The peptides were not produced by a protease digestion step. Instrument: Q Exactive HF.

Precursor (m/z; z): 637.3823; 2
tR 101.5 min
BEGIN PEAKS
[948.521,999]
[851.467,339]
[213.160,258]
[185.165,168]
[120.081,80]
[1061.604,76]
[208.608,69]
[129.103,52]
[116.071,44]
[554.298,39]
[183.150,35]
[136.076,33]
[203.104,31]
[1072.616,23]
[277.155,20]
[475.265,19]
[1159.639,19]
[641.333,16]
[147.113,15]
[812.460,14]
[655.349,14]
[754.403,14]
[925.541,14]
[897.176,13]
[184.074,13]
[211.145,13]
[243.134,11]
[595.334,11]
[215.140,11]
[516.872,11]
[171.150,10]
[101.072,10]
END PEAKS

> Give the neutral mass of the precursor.
1272.750 Da, found by subtracting 1.00728 from the m/z and multiplying the difference by 2.

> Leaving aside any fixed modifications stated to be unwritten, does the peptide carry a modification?
No, nothing to report.

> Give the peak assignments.
120.081 is imm F, 129.103 is y1-H2O, 136.076 is imm Y, 147.113 is y1, 183.150 is internal LP-CO, 185.165 is a2, 211.145 is internal LP, 213.160 is b2, 277.155 is y2-NH3, 554.298 is y4, 641.333 is y5, 655.349 is internal PPLSPY, 851.467 is y7, 948.521 is y8, 1061.604 is y9

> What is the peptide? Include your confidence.
VILPPLSPYFK
Probability: 99%
Next best: -

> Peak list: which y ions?
y1, y4, y5, y7, y8 and y9.